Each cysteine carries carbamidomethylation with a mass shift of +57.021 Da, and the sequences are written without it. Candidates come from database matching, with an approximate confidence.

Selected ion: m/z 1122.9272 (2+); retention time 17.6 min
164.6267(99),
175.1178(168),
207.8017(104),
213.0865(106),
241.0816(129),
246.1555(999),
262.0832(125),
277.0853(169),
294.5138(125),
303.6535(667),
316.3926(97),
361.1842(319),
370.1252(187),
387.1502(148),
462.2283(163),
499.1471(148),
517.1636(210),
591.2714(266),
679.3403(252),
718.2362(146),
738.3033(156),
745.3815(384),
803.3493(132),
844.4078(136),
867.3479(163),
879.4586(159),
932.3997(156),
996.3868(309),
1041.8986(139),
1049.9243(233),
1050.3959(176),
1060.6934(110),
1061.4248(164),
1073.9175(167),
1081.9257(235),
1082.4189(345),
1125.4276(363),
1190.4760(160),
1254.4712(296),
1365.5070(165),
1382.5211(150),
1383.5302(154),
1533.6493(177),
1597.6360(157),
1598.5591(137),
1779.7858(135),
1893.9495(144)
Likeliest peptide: QEEM(ox)NSQQEEEEM(ox)ETDAR (99%)
Chemical formula: C84H133N25O43S2
Precursor mass error: -1.4 ppm
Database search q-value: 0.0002
Protein: Splicing factor 3B subunit 2 (SF3B2, Q13435)
Protein positions: 284-301
Taxon: Homo sapiens
Order taken from the database: Q1-E3, M4-N5, S6-Q7
What each peak is: y1 at 175.12; b2-17 at 241.08; y2 at 246.16; internal M(ox)N at 262.08; internal EM(ox) at 277.09; y3 at 361.18; b3-17 at 370.13; b3 at 387.15; y4 at 462.23; b4-17 at 517.16; y5 at 591.27; b6-17 at 718.24; y6 at 738.30; y7-64 at 803.35; y7 at 867.35; y8 at 996.39; y9 at 1125.43; y10-64 at 1190.48; y10 at 1254.47; y11-17 at 1365.51; y11 at 1382.52; y11 iso1 at 1383.53; y13 at 1597.64

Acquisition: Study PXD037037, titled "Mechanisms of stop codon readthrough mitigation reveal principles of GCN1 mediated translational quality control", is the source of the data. Organisms in this study: Caenorhabditis elegans and Homo sapiens. The protein sample was treated with trypsin for digestion. Measured on Q Exactive HF (HCD).